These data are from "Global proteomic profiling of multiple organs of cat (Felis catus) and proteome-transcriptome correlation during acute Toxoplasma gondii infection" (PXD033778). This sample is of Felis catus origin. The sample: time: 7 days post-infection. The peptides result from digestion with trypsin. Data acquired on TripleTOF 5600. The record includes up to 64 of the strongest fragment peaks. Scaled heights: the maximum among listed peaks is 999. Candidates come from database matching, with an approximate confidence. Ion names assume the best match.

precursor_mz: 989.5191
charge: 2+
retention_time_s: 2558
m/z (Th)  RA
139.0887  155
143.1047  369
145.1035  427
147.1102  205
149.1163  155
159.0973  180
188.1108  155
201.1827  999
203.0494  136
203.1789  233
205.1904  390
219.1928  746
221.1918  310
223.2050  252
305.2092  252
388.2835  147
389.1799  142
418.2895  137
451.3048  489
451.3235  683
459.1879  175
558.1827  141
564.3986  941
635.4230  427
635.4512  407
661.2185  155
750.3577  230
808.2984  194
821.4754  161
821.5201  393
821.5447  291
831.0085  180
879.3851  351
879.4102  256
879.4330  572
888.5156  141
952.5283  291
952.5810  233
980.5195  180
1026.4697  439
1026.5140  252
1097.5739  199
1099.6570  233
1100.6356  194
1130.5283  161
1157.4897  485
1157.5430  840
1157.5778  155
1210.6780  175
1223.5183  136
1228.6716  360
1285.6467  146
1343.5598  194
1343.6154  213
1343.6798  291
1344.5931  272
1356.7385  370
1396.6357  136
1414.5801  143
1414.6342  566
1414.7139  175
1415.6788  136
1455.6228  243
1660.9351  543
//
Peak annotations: 451.3235 (y1 +K[iTRAQ8plex]); 564.3986 (y2 +L); 635.4512 (y3 +A); 821.5201 (y4 +W); 1228.6716 (y7 +EFM); 888.5156 (y9 2+ +DK[iTRAQ8plex]); 203.0494 (b1 +[Acetyl]-C[Carbamidomethyl]); 879.4102 (b4 +DK[iTRAQ8plex]E); 1026.4697 (b5 +F); 1157.5430 (b6 +M); 1343.6154 (b7 +W); 1414.6342 (b8 +A); 1210.6780 (y7-H2O); 1396.6357 (b8-H2O); 980.5195 (p-H2O 2+)
Match: [Acetyl]-C[Carbamidomethyl]DK[iTRAQ8plex]EFMWALK[iTRAQ8plex] (confident)
Monoisotopic mass: 1977.0314 Da; Protein's organism: Felis catus; Observed mass: 1977.024 Da; Order not shown by the fragments: D2-K3